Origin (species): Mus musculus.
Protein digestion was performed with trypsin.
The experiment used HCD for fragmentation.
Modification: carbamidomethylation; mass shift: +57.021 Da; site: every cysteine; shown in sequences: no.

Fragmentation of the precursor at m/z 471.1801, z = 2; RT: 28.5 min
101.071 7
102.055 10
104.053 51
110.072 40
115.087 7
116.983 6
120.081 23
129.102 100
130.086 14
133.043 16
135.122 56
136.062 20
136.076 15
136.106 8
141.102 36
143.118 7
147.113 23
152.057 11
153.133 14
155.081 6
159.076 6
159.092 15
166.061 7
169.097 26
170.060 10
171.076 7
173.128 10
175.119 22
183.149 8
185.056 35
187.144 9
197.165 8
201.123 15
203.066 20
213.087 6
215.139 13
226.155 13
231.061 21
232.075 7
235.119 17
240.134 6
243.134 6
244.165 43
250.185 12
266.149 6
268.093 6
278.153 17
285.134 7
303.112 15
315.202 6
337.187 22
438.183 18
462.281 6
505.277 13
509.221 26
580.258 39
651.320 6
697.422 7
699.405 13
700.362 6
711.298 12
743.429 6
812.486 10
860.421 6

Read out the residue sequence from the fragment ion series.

The precursor's neutral mass is 940.346 Da, given m/z 471.1801 and charge 2+.

y-ion series, C-terminus onward, starting at 19.018 (water plus a proton):
y1 147.113: +128.095 = K
y2 278.153: +131.040 = M
y3 438.183: +160.030 = C(+57.02)
y4 509.221: +71.038 = A
y5 580.258: +71.037 = A
y6 711.298: +131.040 = M
From the last y ion up to MH+: 230.05 = a gap consistent with D + D

Reading, N- to C-terminus: (230.05 Da)MAACMK (unresolved stretches are given as masses).

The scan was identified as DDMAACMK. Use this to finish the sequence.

DD accounts for the 230.05 gap (calc. 230.054).
Whole peptide: calculated 940.345 Da, measured 940.346.

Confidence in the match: secure
Fragment annotation: 129.102 (y1-H2O), 104.053 (immonium M), 580.258 (y5), 509.221 (y4), 147.113 (y1), 231.061 (b2), 203.066 (a2), 438.183 (y3), 278.153 (y2), 133.043 (immonium C(cam)), 303.112 (AAC internal), 130.086 (y1-NH3), 711.298 (y6)